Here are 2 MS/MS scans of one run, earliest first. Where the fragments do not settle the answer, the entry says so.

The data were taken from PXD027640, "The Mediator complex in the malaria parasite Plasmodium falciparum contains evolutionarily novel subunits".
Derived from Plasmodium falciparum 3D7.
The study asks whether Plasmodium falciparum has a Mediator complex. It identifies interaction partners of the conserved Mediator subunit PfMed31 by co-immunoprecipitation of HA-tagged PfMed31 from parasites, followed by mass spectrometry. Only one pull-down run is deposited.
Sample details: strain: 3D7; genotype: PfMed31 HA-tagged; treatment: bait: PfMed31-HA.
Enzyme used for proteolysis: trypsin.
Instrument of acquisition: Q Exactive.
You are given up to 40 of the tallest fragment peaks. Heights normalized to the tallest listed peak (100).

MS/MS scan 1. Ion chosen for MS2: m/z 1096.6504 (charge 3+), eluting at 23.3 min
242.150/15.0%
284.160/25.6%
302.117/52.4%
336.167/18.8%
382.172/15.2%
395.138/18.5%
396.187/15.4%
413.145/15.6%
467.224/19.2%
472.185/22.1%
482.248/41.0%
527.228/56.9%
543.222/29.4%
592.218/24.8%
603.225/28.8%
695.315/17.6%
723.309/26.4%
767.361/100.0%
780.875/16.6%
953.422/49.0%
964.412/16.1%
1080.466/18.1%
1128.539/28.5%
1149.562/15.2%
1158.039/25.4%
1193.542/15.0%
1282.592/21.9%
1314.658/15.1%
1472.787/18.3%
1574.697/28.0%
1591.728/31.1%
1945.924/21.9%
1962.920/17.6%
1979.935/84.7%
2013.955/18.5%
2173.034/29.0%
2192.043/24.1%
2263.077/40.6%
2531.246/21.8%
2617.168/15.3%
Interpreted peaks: no assignments
ID: none found

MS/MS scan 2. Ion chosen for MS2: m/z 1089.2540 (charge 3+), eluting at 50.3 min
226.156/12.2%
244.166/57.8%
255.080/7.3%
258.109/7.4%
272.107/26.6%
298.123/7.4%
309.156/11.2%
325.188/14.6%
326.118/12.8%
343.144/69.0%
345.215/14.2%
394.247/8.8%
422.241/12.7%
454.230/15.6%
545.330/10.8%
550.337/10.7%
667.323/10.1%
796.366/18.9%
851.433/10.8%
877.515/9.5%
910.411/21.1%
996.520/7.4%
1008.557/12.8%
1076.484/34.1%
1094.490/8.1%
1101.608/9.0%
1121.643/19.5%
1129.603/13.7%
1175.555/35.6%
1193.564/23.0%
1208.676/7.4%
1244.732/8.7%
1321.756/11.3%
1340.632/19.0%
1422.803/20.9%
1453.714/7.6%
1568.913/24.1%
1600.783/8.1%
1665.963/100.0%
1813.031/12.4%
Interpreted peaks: no assignments
ID: not identified